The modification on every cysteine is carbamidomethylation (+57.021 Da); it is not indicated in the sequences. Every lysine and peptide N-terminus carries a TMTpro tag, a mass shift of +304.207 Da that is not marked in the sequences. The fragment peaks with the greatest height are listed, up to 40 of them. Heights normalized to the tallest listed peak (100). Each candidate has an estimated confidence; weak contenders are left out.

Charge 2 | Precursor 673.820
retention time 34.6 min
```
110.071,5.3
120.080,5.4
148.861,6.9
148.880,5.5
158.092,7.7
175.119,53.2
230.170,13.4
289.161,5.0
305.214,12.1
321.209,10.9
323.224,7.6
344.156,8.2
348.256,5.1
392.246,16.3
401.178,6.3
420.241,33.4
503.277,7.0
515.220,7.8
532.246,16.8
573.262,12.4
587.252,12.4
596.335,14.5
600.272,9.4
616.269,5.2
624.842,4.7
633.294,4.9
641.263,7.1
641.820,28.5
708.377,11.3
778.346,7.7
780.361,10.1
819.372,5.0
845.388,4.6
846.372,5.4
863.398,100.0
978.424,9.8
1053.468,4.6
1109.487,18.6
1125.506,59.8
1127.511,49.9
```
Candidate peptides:
1. N[Deamidated]M[Oxidation]FTNQDR (confidence 99%)
Mods: deamidation on N1 and oxidation on M2
Share of listed intensity explained: 52%
Bonds covered: 5 of 7
From protein: Peptidyl-prolyl cis-trans isomerase FKBP9 (Fkbp9, Q9Z247)
Location: 540-547
Fragment assignments:
```
110.071,5.3 <?>
120.080,5.4 <Imm-F>
148.861,6.9 <?>
148.880,5.5 <?>
158.092,7.7 <y1-NH3>
175.119,53.2 <y1>
230.170,13.4 <?>
289.161,5.0 <?>
305.214,12.1 <whole tag>
321.209,10.9 <?>
323.224,7.6 <?>
344.156,8.2 <internal-TNQ>
348.256,5.1 <?>
392.246,16.3 <a1>
401.178,6.3 <y3-NH3>
420.241,33.4 <b1>
503.277,7.0 <b2-CH4SO>
515.220,7.8 <y4-NH3>
532.246,16.8 <y4>
573.262,12.4 <?>
587.252,12.4 <?>
596.335,14.5 <?>
600.272,9.4 <?>
616.269,5.2 <y5-NH3>
624.842,4.7 <?>
633.294,4.9 <y5>
641.263,7.1 <?>
641.820,28.5 <precursor-CH4SO++>
708.377,11.3 <?>
778.346,7.7 <?>
780.361,10.1 <y6>
819.372,5.0 <?>
845.388,4.6 <?>
846.372,5.4 <?>
863.398,100.0 <y7-CH4SO>
978.424,9.8 <?>
1053.468,4.6 <?>
1109.487,18.6 <?>
1125.506,59.8 <?>
1127.511,49.9 <?>
```

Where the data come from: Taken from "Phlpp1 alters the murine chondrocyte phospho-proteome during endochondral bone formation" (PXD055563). Material from Mus musculus was analysed. The sample: material: chondrocytes; extract: total protein (unenriched); fraction: 01. Proteins were proteolysed with trypsin. Mass spectrometer used: Orbitrap Fusion Lumos.